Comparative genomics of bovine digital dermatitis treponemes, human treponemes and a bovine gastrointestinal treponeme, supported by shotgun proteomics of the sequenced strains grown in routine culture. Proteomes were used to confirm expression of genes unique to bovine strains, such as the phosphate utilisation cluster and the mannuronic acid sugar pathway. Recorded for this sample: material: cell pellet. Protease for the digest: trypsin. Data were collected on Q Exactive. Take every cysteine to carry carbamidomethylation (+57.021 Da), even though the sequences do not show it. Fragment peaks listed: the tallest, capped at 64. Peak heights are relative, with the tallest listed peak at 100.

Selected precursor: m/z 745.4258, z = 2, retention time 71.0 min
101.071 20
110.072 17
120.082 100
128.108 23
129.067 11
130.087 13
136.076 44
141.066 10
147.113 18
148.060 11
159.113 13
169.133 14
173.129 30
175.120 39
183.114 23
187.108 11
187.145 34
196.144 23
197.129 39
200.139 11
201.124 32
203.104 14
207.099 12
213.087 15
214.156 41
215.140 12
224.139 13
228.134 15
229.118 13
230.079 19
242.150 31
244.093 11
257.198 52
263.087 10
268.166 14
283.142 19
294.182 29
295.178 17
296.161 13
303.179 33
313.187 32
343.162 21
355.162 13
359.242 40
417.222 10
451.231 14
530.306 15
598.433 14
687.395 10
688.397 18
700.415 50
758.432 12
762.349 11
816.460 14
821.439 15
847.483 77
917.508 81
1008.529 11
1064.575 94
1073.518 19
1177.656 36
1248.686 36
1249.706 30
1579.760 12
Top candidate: QLALFTQTLDALR
Match confidence: firm
PTMs: none | Formula: C67H112N18O20 | Error: +4.7 ppm | Source protein: Alanine racemase (alr, A0A0B7GU37) | Residues: 180-192 | Order not shown by the fragments: Q1-L2, T8-D10, A11-L12
Labelled peaks: 101.071 a(1), 120.082 imm F, 175.120 y(1), 214.156 a(2), 224.139 b(2)-H2O, 242.150 b(2), 295.178 b(3)-H2O, 296.161 b(3)-NH3, 313.187 b(3), 359.242 y(3), 688.397 y(6), 816.460 y(7), 917.508 y(8), 1064.575 y(9), 1177.656 y(10), 1248.686 y(11)
Probably co-isolated: VSVEGPQEFQGNIFGLINQR, charge 3, m/z 744.72; its peaks: 187.108 b(2), 303.179 y(2), 417.222 y(3), 530.306 y(4), 700.415 y(6), 847.483 y(7)